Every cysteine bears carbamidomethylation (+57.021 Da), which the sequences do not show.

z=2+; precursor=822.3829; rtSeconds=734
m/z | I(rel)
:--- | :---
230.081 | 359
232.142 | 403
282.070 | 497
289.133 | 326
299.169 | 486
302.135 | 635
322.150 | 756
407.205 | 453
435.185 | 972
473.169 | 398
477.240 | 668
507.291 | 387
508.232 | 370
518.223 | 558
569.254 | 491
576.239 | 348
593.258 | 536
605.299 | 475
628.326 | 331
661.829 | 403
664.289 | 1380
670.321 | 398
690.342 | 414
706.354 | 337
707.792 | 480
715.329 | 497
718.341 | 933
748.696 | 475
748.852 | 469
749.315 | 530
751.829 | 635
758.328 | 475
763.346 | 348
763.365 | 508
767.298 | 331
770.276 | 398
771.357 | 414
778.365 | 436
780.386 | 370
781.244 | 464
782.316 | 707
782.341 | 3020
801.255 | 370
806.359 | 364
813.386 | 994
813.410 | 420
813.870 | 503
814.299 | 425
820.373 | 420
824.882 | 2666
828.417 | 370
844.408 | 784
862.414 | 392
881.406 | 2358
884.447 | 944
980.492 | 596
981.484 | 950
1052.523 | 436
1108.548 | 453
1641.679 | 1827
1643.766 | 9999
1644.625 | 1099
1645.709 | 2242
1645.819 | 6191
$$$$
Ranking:
* FSAETGAVVGM[+15.9949]TSASGR - 0.99
Mods: oxidation on M11
Precursor mass error: -6.6 ppm
Species: Akkermansia muciniphila
Neutral mass: 1642.751 Da
Order taken from the database: S2-E4, G10-T12, S13-S15, G16-R17
Peaks accounted for: 1643.766 = precursor, 782.341 = y8, 881.406 = y9, 664.289 = b7, 813.386 = precursor-H2O²⁺, 435.185 = b4, 718.341 = y8-CH4SO, 844.408 = b9-H2O, 477.240 = y5, 302.135 = int AET, 980.492 = y10, 518.223 = b5-H2O, 593.258 = b6, 763.365 = b8, 813.870 = precursor-NH3²⁺, 605.299 = y13²⁺, 748.852 = y16²⁺, 1108.548 = y12, 232.142 = y2, 862.414 = b9

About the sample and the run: The origin of the sample is Akkermansia muciniphila ATCC BAA-835. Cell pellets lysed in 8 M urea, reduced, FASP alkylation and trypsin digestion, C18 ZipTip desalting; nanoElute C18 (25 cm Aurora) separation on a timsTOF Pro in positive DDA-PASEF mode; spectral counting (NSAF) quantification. Recorded for this sample: strain: ATCC BAA-835; treatment: monoculture; medium: BHI base medium; material: cell pellet; time: 24 h. Proteins were proteolysed with trypsin. Mass spectrometer: timsTOF Pro.